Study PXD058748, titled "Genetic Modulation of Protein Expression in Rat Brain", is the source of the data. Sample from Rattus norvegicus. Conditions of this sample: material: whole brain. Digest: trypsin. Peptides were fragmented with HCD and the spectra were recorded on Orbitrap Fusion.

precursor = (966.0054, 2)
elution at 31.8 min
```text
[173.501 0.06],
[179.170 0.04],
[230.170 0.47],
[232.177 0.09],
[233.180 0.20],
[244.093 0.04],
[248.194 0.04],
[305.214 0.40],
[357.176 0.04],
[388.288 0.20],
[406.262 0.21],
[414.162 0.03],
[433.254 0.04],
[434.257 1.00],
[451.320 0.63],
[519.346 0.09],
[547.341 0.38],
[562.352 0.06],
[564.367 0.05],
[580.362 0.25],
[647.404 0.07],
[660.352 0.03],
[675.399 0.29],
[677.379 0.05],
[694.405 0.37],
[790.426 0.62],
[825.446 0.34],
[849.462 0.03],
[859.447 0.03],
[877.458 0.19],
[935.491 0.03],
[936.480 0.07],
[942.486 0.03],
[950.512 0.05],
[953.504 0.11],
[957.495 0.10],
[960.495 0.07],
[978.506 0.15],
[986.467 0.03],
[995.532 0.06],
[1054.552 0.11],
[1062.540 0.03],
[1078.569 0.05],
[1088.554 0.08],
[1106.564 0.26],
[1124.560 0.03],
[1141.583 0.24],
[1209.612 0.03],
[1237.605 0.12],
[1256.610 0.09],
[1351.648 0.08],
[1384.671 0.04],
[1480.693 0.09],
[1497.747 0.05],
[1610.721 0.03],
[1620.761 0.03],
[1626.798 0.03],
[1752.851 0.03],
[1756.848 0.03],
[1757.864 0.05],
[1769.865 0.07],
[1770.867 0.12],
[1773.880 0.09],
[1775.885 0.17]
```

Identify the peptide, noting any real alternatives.
#1 (+304.21)-ELQDSTQMNEK(+304.21) [99%]

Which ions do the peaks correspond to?
244.093 → int(QD)
305.214 → intact tag
357.176 → int(LQD)
406.262 → a1
434.257 → b1
451.320 → y1
519.346 → a2
547.341 → b2
562.352 → y2-H2O
580.362 → y2
647.404 → a3
675.399 → b3
677.379 → y3-NH3
694.405 → y3
790.426 → b4
825.446 → y4
849.462 → a5
859.447 → b5-H2O
877.458 → b5
935.491 → y5-H2O
936.480 → y5-NH3
950.512 → a6
953.504 → y5
957.495 → precursor-NH3(2+)
960.495 → b6-H2O
978.506 → b6
1054.552 → y6
1078.569 → a7
1088.554 → b7-H2O
1106.564 → b7
1124.560 → y7-NH3
1141.583 → y7
1209.612 → a8
1237.605 → b8
1256.610 → y8
1351.648 → b9
1384.671 → y9
1480.693 → b10
1497.747 → y10

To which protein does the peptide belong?
Cullin 2 (Cul2, D4A0H4), residues 598 to 608; number of other genes with the same peptide: 1.

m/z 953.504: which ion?
For m/z 953.504, the assignment is y5: the last 5 residues (QMNEK), charge 1+.

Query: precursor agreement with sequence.
The mass error is 0.0 ppm, as the calculated m/z is 966.0054.

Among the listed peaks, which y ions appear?
y1, y2, y3, y4, y5, y6, y7, y8, y9 and y10.